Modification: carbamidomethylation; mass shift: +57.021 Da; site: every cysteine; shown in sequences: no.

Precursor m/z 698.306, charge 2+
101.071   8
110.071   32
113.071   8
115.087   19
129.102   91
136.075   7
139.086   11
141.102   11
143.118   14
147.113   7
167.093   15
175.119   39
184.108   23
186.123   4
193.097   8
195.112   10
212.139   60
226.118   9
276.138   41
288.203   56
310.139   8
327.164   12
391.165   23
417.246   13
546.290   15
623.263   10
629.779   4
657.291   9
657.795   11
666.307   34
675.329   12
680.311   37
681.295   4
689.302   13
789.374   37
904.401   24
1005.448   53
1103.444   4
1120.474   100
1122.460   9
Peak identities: 175.119 is y1, 212.139 is b2-CH4SO, 276.138 is b2, 288.203 is y2, 327.164 is b3-CH4SO, 391.165 is b3, 417.246 is y3, 546.290 is y4, 666.307 is precursor-CH4SO++, 675.329 is y5, 689.302 is precursor-H2O++, 789.374 is y6, 904.401 is y7, 1005.448 is y8, 1103.444 is y9-NH3, 1120.474 is y9
Top hit: M[Oxidation]KDTDNEEEIR
Est. probability: 0.99
Modified residues: oxidation on M1 | Elemental formula: C54H90N16O25S | Calculated mass: 1394.5984 Da | Intensity explained: 59% | Bonds covered: 9 of 10 | Protein: Calmodulin-like protein 3 (CALML3, P27482) | Residues: 77-87 | Taxon: Homo sapiens | Neutral mass: 1394.597 Da

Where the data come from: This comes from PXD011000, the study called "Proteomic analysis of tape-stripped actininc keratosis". Origin (species): Homo sapiens. Recorded for this sample: material: skin stratum corneum (tape strip); clinical group: actinic keratosis lesion. enzyme=trypsin. Mass spectrometer Q Exactive, fragmentation HCD.